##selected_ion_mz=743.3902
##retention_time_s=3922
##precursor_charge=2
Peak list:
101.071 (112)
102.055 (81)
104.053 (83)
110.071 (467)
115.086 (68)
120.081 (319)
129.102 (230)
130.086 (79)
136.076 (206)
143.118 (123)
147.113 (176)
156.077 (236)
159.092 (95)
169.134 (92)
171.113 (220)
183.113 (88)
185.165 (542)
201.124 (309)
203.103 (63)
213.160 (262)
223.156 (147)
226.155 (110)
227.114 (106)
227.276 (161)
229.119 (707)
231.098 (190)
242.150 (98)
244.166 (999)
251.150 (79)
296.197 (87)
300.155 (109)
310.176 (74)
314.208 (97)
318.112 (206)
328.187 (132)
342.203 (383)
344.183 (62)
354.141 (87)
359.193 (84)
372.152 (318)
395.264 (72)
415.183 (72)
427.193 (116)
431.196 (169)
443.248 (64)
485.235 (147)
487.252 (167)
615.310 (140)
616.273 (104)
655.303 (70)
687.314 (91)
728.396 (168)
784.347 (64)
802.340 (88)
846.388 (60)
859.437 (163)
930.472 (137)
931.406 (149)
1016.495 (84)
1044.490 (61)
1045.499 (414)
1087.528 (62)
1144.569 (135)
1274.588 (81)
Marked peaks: 147.113 [y1+ +K], 244.166 [y2+ +P], 359.193 [y3+ +D], 487.252 [y5+ +GA], 615.310 [y6+ +Q], 728.396 [y7+ +I], 859.437 [y8+ +M], 930.472 [y9+ +A], 1045.499 [y10+ +D], 1144.569 [y11+ +V], 229.119 [b2+ +LD], 342.203 [b3+ +L], 129.102 [y1-H2O+], 130.086 [y1-NH3+], 226.155 [y2-H2O+], 201.124 [a2+], 314.208 [a3+], 318.112 [int. DAM], 328.187 [int. DLV], 372.152 [int. QGAD], 431.196 [int. DAMI], 101.071 [Imm-Q], 104.053 [Imm-M]
First choice: LDLVDAMIQGADPK
Assignment confidence: 90%
Mods: none
Precursor error: +7.6 ppm
Bonds covered: 11 of 13
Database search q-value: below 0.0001
Neutral mass: 1484.766 Da
Order not fixed by the main ion series: L1-D2, G10-A11

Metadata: The protein sample was treated with trypsin for digestion. Acquired with HCD fragmentation.